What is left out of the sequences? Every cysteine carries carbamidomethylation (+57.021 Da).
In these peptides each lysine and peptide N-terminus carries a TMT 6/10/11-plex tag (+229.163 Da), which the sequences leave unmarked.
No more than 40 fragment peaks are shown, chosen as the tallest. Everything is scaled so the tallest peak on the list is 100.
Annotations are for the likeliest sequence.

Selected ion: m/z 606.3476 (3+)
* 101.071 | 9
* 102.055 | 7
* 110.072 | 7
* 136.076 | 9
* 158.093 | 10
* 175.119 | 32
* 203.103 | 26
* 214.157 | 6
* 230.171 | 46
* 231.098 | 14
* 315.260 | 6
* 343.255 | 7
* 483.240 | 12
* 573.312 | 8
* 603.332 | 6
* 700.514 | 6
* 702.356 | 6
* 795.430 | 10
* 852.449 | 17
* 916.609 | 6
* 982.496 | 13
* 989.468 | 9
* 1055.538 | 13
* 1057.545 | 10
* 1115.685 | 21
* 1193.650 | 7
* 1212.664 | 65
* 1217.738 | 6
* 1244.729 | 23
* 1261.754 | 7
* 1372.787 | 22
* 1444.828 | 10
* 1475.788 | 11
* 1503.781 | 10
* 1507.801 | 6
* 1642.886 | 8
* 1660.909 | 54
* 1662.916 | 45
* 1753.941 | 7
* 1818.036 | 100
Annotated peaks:
- cleaved tag, 230.171
- y1, 175.119
- b7, 1244.729
- b8, 1372.787
- b6, 1115.685
- y1-NH3, 158.093
- imm(Q), 101.071
- y9, 989.468
- y5, 573.312
- b1, 343.255
- imm(E), 102.055
- a1, 315.260
- b2, 700.514
- y6, 702.356
Ranked matches:
- LKQSAEEQAQAR (prob. 99%)
Theoretical neutral mass: 1816.0209 Da; Matched intensity: 30%; Bonds covered: 7 of 11; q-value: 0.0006; Protein: Plectin (PLEC, Q15149); Protein positions: 2254-2265; Protein's organism: Homo sapiens; Observed mass: 1816.021 Da; Order not shown by the fragments: S4-E6, A9-A11

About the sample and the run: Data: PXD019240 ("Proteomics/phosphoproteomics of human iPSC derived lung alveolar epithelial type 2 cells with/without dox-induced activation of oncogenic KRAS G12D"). Sample: Homo sapiens. Proteins were digested with trypsin. Instrument of acquisition: Q Exactive HF-X. Where isotope peaks gave a fragment's charge, it was converted to its singly charged m/z.